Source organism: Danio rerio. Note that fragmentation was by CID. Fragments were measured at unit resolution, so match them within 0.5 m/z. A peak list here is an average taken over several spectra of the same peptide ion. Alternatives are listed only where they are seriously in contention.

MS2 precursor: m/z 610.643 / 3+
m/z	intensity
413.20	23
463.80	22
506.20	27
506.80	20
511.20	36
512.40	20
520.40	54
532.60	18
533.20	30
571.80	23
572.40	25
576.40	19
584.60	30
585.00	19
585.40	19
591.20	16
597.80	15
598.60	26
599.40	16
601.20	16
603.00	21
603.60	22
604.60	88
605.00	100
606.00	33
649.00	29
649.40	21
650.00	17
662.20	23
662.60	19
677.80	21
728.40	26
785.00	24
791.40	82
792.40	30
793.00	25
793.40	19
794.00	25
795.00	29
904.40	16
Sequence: KLM[+15.9949]HLADTIEEGTMPK (confidence 99%)
Share of listed intensity explained: 50% | Cleavages seen: 8 of 15
Ion assignments:
413.20	23	b7^2
463.80	22	b8^2
506.20	27	unknown
506.80	20	unknown
511.20	36	b9-H2O^2
512.40	20	unknown
520.40	54	b9^2
532.60	18	unknown
533.20	30	y5
571.80	23	unknown
572.40	25	unknown
576.40	19	unknown
584.60	30	b10^2
585.00	19	unknown
585.40	19	unknown
591.20	16	unknown
597.80	15	unknown
598.60	26	unknown
599.40	16	unknown
601.20	16	unknown
603.00	21	unknown
603.60	22	unknown
604.60	88	unknown
605.00	100	prec-H2O^3
606.00	33	unknown
649.00	29	unknown
649.40	21	b11^2
650.00	17	unknown
662.20	23	y6
662.60	19	unknown
677.80	21	b12^2
728.40	26	b13^2
785.00	24	b14-H2O^2
791.40	82	y7
792.40	30	y7+i
793.00	25	unknown
793.40	19	unknown
794.00	25	unknown
795.00	29	y14^2
904.40	16	y8